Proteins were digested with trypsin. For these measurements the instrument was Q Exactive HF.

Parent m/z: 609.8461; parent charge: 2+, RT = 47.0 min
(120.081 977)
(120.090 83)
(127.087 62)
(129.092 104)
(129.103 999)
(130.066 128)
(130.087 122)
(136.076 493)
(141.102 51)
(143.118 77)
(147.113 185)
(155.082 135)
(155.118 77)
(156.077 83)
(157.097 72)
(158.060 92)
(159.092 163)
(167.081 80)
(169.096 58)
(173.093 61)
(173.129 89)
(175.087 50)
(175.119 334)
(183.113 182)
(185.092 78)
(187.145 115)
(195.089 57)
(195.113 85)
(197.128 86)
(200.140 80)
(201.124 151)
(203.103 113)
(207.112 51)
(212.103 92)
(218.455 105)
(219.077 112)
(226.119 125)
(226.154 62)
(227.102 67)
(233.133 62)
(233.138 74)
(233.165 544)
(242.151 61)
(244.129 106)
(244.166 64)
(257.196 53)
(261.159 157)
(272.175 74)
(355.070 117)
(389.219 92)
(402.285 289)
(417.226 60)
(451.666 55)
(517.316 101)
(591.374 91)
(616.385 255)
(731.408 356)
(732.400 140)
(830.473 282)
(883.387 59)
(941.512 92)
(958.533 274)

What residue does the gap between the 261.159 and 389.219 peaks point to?
Observed 128.060, residue mass 128.059, matched to glutamine (Q).

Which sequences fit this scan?
1. FIQVDVDKVR (0.99)

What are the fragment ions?
y1 175.119 | y3 402.285 | y4 517.316 | y5 616.385 | y6 731.408 | y7 830.473 | y8 958.533 | b2 261.159 | b3 389.219 | y8-NH3 941.512 | a2 233.165 | Imm-F 120.081

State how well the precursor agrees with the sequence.
The mass error is +0.7 ppm, as the calculated m/z is 609.8457.

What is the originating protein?
Thioredoxin (ABL_08624, A0A117E2P4, Aspergillus niger), residues 89 to 98; number of other genes with the same peptide: 8.